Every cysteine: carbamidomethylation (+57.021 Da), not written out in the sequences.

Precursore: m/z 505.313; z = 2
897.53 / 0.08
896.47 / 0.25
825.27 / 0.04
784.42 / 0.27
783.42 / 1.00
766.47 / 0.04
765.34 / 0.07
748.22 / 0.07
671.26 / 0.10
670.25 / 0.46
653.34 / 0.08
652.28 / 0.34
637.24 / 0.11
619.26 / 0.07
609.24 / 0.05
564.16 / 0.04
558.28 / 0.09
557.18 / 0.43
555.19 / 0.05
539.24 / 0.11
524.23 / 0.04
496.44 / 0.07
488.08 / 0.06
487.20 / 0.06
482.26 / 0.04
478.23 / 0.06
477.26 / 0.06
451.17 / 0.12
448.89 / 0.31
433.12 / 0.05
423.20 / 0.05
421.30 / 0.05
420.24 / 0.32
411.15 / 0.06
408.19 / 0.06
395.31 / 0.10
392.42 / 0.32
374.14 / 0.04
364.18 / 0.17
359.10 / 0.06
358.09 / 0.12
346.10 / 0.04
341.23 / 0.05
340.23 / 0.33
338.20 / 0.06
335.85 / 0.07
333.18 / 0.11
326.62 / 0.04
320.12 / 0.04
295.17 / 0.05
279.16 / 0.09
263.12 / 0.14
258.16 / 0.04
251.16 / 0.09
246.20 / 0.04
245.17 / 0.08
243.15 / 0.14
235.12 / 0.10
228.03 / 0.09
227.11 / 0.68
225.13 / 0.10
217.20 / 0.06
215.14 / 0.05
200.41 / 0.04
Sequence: LLLLHSWK
Estimated confidence: high, 99%
Modified residues: none; Elemental formula: C50H80N12O10; Backbone bonds with an ion: 6 of 7; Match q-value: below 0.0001; Protein match: Polyketide synthase PksN (pksN, O31782); Residues: 1178-1185; Precursor neutral mass: 1008.611 Da; Residues the ladder does not order: W7-K8
Fragment annotation:
  227.11 b2
  279.16 y4^2
  333.18 y2
  340.23 b3
  392.42 y6^2
  420.24 y3
  421.30 y3 isotope
  448.89 y7^2
  539.24 y4-18
  557.18 y4
  558.28 y4 isotope
  670.25 y5
  671.26 y5 isotope
  765.34 y6-18
  783.42 y6
  784.42 y6 isotope
  896.47 y7
  897.53 y7 isotope

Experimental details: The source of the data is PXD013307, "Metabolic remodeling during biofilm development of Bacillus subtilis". The sample was taken from Bacillus subtilis subsp. subtilis NCIB 3610 = ATCC 6051 = DSM 10. Sample details: strain: NCIB 3610; material: pellicle biofilm cells; time: 28 h. The protein sample was treated with trypsin for digestion. Fragmentation was done with HCD. Fragment m/z values are accurate only to about 0.5.